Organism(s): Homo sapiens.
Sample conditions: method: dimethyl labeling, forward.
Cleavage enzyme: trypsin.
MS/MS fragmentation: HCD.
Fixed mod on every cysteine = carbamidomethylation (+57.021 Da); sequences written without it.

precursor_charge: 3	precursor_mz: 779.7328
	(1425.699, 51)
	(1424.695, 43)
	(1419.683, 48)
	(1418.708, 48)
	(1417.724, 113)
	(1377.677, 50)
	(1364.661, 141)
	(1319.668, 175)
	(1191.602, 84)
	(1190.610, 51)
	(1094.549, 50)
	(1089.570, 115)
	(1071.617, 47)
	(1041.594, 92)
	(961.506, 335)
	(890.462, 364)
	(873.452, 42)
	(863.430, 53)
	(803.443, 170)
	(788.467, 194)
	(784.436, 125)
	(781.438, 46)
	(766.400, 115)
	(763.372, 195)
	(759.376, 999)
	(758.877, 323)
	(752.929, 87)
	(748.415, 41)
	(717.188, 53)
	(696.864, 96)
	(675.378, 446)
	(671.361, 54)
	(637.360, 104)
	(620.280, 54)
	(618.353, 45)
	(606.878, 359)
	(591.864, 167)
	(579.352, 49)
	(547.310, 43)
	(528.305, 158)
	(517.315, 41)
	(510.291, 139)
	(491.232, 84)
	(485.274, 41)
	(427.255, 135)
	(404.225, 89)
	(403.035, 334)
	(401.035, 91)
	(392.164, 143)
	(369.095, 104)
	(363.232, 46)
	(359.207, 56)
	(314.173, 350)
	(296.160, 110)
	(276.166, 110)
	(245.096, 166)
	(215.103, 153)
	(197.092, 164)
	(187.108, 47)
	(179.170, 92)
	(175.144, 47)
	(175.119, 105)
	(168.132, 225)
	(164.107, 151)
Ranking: {"[Acetyl]-STVLTPMFVETQASQGTLQTR": "99%"}
Modified residues: acetylation on the N-terminus; Molecular formula: C100H165N27O35S; Precursor mass error: +3.6 ppm; Bonds covered: 13 of 20; Species: Homo sapiens; Precursor neutral mass: 2336.177 Da; Residues the ladder does not order: S1-F8
Interpreted peaks: 175.119 is y1 +R; 276.166 is y2 +T; 404.225 is y3 +Q; 517.315 is y4 +L; 618.353 is y5 +T; 675.378 is y6 +G; 803.443 is y7 +Q; 890.462 is y8 +S; 961.506 is y9 +A; 1089.570 is y10 +Q; 1190.610 is y11 +T; 1319.668 is y12 +E; 1418.708 is y13 +V; 873.452 is y8-17